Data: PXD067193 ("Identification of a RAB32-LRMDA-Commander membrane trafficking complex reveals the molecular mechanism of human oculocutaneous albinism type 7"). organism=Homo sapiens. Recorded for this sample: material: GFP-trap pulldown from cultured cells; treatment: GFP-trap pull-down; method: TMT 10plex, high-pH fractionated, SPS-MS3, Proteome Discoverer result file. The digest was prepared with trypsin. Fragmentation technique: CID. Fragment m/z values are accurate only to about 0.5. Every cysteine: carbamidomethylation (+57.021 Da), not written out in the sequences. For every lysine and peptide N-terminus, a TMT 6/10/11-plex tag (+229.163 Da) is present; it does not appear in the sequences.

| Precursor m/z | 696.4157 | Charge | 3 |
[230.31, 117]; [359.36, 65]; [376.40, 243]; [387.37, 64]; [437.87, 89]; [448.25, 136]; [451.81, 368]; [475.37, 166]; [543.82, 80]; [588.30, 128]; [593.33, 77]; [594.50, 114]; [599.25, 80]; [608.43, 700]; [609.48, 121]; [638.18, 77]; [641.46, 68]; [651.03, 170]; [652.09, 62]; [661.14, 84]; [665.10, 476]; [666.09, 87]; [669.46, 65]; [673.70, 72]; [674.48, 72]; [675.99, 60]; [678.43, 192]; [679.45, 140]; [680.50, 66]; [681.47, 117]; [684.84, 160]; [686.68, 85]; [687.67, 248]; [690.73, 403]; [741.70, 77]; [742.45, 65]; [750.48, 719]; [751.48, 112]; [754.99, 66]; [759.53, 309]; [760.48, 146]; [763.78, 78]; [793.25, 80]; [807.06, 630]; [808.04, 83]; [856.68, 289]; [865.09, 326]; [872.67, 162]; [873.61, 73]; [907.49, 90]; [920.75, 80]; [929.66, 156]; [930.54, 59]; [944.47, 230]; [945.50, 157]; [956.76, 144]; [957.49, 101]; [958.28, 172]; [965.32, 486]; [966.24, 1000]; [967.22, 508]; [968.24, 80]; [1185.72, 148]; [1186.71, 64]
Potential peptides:
1) EGKEPSEIGNLVK (confidence 99%)
Calculated mass: 2086.2243 Da
Precursor error: +0.5 ppm
Bond coverage: 9 of 12
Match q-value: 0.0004
From protein: Microtubule-actin cross-linking factor 1, isoforms 1/2/3/4/5 (MACF1, Q9UPN3)
Position in protein: 3958-3970
Organism: Homo sapiens
Measured neutral mass: 2086.225 Da
Stretches of unproven order: G2-K3, P5-S6, G9-N10
Assignments: 376.40 = y1 +K | 475.37 = y2 +V | 759.53 = y5 +GNL | 872.67 = y6 +I | 1185.72 = y9 +PSE | 593.33 = y9²⁺ | 865.09 = y12²⁺ +GKE | 387.37 = b3²⁺ +EGK | 451.81 = b4²⁺ +E | 543.82 = b6²⁺ +PS | 608.43 = b7²⁺ +E | 665.10 = b8²⁺ +I | 750.48 = b10²⁺ +GN | 807.06 = b11²⁺ +L | 856.68 = b12²⁺ +V | 690.73 = prec-H2O³⁺ | 760.48 = y5+i | 873.61 = y6+i | 1186.71 = y9+i